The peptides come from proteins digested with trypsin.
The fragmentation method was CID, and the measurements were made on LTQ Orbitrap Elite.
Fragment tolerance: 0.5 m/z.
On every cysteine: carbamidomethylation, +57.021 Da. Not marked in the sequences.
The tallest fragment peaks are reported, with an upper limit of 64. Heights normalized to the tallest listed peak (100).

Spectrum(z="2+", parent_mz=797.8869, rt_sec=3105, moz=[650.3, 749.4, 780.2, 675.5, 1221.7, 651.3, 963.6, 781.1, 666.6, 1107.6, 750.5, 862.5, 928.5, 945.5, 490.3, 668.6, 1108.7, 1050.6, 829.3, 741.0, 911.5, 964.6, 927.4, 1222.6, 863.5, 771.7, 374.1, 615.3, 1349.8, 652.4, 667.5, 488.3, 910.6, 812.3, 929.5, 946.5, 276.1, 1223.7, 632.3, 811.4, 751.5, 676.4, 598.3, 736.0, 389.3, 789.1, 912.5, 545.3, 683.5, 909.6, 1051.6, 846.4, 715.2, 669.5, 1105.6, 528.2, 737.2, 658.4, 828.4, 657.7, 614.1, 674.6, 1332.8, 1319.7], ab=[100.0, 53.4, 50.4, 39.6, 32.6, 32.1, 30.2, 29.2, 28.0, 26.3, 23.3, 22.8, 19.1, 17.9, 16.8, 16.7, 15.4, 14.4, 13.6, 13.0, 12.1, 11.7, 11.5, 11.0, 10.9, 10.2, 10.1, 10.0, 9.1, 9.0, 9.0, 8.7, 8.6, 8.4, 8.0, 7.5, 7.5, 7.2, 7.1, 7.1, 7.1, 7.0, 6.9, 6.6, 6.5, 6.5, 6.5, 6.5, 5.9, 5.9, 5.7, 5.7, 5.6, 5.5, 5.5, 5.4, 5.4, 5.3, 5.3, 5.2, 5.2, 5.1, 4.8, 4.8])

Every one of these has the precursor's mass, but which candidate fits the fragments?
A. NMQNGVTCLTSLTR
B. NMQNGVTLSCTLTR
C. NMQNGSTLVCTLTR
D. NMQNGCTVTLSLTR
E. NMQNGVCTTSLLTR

Candidate C: NMQNGSTLVCTLTR. b and y ions with a match: 12 for A, 17 for B, 21 for C, 13 for D and 12 for E.

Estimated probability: 0.99
Peak identities: {"276.1": "y2", "374.1": "b3", "389.3": "y3", "488.3": "b4", "490.3": "y4", "528.2": "b5-NH3", "545.3": "b5", "614.1": "b6-H2O", "615.3": "b6-NH3", "650.3": "y5", "651.3": "y5 M+1", "666.6": "y12-H2O^2+", "675.5": "y12^2+", "741.0": "y13^2+", "749.4": "y6", "750.5": "y6 M+1", "789.1": "precursor-H2O^2+", "828.4": "b8-H2O", "829.3": "b8-NH3", "846.4": "b8", "862.5": "y7", "863.5": "y7 M+1", "927.4": "b9-H2O", "928.5": "b9-NH3", "929.5": "b9-NH3 M+1", "945.5": "b9", "963.6": "y8", "964.6": "y8 M+1", "1050.6": "y9", "1051.6": "y9 M+1", "1105.6": "b10", "1107.6": "y10", "1108.7": "y10 M+1", "1221.7": "y11", "1222.6": "y11 M+1", "1319.7": "b12", "1332.8": "y12-NH3", "1349.8": "y12"}